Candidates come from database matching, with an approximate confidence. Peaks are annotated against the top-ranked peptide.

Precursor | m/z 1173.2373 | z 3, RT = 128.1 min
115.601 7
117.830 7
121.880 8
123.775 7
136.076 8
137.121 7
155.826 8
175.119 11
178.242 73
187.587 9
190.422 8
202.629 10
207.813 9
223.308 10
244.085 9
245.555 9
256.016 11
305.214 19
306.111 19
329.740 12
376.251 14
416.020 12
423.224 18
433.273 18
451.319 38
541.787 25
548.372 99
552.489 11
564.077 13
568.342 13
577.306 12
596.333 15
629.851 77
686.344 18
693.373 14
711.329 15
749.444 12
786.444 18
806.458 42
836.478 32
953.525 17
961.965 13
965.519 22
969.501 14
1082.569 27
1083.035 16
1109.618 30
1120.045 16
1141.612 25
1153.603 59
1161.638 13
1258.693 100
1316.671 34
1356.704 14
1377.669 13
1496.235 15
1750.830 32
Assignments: 451.319 [y1 +K[+304.2071]] | 548.372 [y2 +P] | 749.444 [y4 +SN] | 836.478 [y5 +S] | 965.519 [y6 +E] | 1161.638 [y8 +PV] | 1258.693 [y9 +P] | 629.851 [y9++] | 693.373 [b4] | 806.458 [b5 +L] | 953.525 [b6 +F] | 1082.569 [b7 +E] | 1153.603 [b8 +A] | 1316.671 [b9 +Y] | 306.111 [internal-SM[+15.9949]A] | 423.224 [internal-PPVE] | 136.076 [imm Y] | 305.214 [whole tag]
Shortlist: {"[+304.2071]-SATELFEAYSM[+15.9949]AEM[+15.9949]TFNPPVESSNPK[+304.2071]": 0.98}
Modified residues: a TMTpro tag on the N-terminus, oxidation on M11, oxidation on M14 and a TMTpro tag on K26; Calculated mass: 3516.6926 Da; Error: -0.7 ppm; Share of listed intensity explained: 53%; Bonds covered: 13 of 25; From protein: Nucleolar complex protein 3 homolog (NOC3L, Q8WTT2); Neutral mass: 3516.690 Da; Residues the ladder does not order: S1-E4, S10-N17, P19-V20, S23-N24

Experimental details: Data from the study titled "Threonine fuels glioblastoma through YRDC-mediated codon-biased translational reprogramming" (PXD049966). The sample comes from Homo sapiens. Conditions of this sample: strain: GSC456; material: glioblastoma stem cells; health: glioblastoma; fraction: 04. The protein sample was treated with trypsin for digestion. Measured on Orbitrap Fusion Lumos (HCD).